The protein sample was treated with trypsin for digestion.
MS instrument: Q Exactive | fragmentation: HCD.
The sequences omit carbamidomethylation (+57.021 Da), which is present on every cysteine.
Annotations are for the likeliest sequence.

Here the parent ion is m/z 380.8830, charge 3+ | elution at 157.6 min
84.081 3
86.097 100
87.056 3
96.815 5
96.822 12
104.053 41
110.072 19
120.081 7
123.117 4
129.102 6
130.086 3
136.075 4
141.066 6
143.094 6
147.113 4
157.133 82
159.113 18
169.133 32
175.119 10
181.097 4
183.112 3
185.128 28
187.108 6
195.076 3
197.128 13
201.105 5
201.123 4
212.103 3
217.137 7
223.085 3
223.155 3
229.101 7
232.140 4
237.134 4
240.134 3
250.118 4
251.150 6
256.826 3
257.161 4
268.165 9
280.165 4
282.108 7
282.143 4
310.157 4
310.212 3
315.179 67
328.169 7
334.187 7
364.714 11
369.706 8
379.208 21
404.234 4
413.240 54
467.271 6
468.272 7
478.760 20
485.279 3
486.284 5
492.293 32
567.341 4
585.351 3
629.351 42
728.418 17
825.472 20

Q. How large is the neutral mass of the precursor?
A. The neutral mass is 1139.627 Da, from (m/z − 1.00728) × 3.

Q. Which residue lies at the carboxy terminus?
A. Arginine [R].

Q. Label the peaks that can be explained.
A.
175.119	y1 +R
232.140	y2 +G
379.208	y3 +F
492.293	y4 +L
629.351	y5 +H
315.179	y5++
728.418	y6 +V
364.714	y6++
825.472	y7 +P
413.240	y7++
478.760	y8++ +M
185.128	b2 +AL
157.133	a2
169.133	int. PV-CO
197.128	int. PV
201.105	int. MP-CO
223.155	int. HL-CO
229.101	int. MP
237.134	int. VH
251.150	int. HL
328.169	int. MPV
334.187	int. PVH
86.097	L/I immonium
104.053	M immonium
110.072	H immonium
120.081	F immonium

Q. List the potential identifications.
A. ALMPVHLFGR - 0.99

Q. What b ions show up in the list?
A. b2.

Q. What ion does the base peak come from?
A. The m/z 86.097 peak is L/I immonium, meaning the immonium ion of leucine or isoleucine.

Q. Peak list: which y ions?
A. y1, y2, y3, y4, y5, y6, y7 and y8.

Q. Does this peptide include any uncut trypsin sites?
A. None were missed.